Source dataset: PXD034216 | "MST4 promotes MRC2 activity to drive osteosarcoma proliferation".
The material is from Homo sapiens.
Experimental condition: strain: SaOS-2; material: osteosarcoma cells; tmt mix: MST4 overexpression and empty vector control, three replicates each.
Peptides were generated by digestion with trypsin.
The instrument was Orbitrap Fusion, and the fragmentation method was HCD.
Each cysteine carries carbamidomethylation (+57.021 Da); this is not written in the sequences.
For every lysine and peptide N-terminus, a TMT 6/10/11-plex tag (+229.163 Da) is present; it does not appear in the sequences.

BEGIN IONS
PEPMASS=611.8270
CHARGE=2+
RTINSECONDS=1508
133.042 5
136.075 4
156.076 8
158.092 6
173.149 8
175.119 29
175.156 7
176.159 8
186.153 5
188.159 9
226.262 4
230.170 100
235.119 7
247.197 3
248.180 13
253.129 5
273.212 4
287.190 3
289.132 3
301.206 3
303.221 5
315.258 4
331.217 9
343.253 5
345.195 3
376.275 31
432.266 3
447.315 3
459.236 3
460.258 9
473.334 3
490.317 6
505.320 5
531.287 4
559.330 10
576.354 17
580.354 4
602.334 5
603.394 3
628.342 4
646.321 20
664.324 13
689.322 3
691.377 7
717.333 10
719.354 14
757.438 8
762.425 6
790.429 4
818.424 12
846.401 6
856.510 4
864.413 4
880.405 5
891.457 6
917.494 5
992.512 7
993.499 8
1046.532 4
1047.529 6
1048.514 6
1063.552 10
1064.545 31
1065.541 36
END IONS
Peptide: LTDCVVMR
Chance of being right: 99%
PTMs: only the fixed ones | Precursor error: -1.5 ppm | Observed mass: 1221.639 Da | Residues whose order the peaks leave open: T2-D3
Marked peaks:
mz,ion
133.04,imm. C(cam)
158.09,y1-NH3
175.12,y1
230.17,intact tag
289.13,y2-NH3
315.26,a1
343.25,b1
559.33,b3
664.32,y5
719.35,b4
790.43,a5
818.42,b5
880.41,y7
917.49,b6